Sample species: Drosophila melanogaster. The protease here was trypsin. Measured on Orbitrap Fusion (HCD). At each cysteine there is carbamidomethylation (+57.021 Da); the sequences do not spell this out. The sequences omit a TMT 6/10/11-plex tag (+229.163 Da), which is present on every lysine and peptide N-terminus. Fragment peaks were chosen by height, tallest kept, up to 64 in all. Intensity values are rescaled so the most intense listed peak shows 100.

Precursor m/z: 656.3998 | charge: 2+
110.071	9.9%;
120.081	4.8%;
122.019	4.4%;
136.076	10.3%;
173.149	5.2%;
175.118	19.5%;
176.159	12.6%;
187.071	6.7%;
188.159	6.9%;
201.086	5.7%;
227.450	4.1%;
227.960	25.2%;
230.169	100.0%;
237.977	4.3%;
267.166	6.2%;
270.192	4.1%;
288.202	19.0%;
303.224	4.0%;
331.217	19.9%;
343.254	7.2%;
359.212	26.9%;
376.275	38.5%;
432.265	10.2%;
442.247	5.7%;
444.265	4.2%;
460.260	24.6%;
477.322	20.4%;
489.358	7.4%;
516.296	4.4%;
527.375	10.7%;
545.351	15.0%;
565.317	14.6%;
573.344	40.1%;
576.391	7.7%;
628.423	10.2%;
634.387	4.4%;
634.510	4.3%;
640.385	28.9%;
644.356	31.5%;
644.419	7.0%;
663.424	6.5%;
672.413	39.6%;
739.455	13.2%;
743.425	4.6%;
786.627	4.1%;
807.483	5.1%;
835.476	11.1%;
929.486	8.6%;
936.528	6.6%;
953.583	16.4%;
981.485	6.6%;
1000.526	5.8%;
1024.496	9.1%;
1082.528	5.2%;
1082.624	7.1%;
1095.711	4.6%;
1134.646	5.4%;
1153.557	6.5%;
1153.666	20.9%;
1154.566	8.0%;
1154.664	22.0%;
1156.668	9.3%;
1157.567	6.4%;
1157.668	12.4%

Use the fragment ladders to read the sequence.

The precursor at m/z 656.3998, charge 2+, has a neutral mass of 1310.785 Da.

Start at 19.018 (water plus a proton) and follow the y series from the C-terminus:
y1 376.275: +357.257 = K(+229.16)
y2 477.322: +101.047 = T
y3 640.385: +163.063 = Y
y4 739.455: +99.070 = V
y6 953.583: +214.128 = tentatively L/I + T, order unknown
From: last y ion; to: whole peptide (MH+); difference: 358.21 = E with the terminal +229.16

b series | from N-terminus | start H+ (1.007):
b1 359.212: +358.205 = E with the terminal +229.16
b2 460.260: +101.048 = T
b3 573.344: +113.084 = L/I
b4 672.413: +99.069 = V
b5 835.476: +163.063 = Y
b6 936.528: +101.052 = T
Last b -> MH+ - H2O (whole peptide): 357.25 = K(+229.16)

The peptide comes out as ETLVYTK, calculated mass 1310.785 Da. Note that the steps do not separate L from I.

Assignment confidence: 0.99
Peak assignments: imm Y (136.076), intact tag (230.169), a1 (331.217), b1 (359.212), y1 (376.275), a2 (432.265), b2-H2O (442.247), b2 (460.260), y2 (477.322), a3 (545.351), b3 (573.344), y3 (640.385), a4 (644.419), b4 (672.413), y4 (739.455), a5 (807.483), b5 (835.476), b6 (936.528), y6 (953.583)